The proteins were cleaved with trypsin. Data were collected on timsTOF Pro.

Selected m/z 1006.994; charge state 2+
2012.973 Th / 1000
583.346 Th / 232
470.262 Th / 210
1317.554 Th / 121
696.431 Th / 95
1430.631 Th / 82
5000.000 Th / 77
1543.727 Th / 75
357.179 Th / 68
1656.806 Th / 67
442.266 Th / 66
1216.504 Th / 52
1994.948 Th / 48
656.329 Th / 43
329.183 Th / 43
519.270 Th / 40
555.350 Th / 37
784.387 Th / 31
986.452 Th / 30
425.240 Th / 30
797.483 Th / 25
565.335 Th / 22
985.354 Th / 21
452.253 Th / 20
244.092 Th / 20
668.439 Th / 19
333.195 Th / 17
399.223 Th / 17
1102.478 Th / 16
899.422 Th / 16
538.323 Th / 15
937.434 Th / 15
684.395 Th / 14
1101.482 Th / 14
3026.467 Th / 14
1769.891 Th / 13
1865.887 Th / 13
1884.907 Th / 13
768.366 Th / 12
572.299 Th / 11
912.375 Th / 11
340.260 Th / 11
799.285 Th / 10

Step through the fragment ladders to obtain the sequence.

The precursor sits at m/z 1006.994 with charge 2+, so the neutral mass is 2011.973 Da.

y-ion series, C-terminus onward, starting at 19.018 (water plus a proton):
y2 333.195: +314.177 = possibly K + W (order not shown)
y3 519.270: +186.075 = W
y4 656.329: +137.059 = H
y5 784.387: +128.058 = Q
y6 899.422: +115.035 = D
y7 986.452: +87.030 = S
y8 1101.482: +115.030 = D
y9 1216.504: +115.022 = D
y10 1317.554: +101.050 = T
y11 1430.631: +113.077 = L/I
y12 1543.727: +113.096 = L/I
y13 1656.806: +113.079 = L/I
y14 1769.891: +113.085 = L/I
y15 1884.907: +115.016 = D
Gap from the last y ion to MH+: 128.07 = possibly Q, or A + G (order not shown)

Beginning at a proton (1.007), read the b ions from the N-terminus:
b ion 244.092: +243.085 = possibly D + Q, or E + N, or G + W (order not shown)
b ion 357.179: +113.087 = L/I
b ion 470.262: +113.083 = L/I
b ion 583.346: +113.084 = L/I
b ion 696.431: +113.085 = L/I
b ion 797.483: +101.052 = T

Partial sequence: [gap 128.07]DLLLLTDDSDQHW[gap 314.177]. L is written for L/I.

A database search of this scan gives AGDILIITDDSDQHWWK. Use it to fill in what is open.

Gap 128.07 -> AG (128.059)
Gap 314.177 -> WK (314.174)
The whole peptide comes to 2011.964 Da, against 2011.973 measured.

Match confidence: 0.99
Assigned peaks:
244.092  b3
329.183  a4
333.195  y2
340.260  internal-ILI
357.179  b4
399.223  internal-GDIL
442.266  a5
452.253  b5-H2O
470.262  b5
519.270  y3
555.350  a6
565.335  b6-H2O
583.346  b6
656.329  y4
668.439  a7
696.431  b7
784.387  y5
797.483  b8
899.422  y6
986.452  y7
1101.482  y8
1102.478  y8 isotope
1216.504  y9
1317.554  y10
1430.631  y11
1543.727  y12
1656.806  y13
1769.891  y14
1884.907  y15
2012.973  parent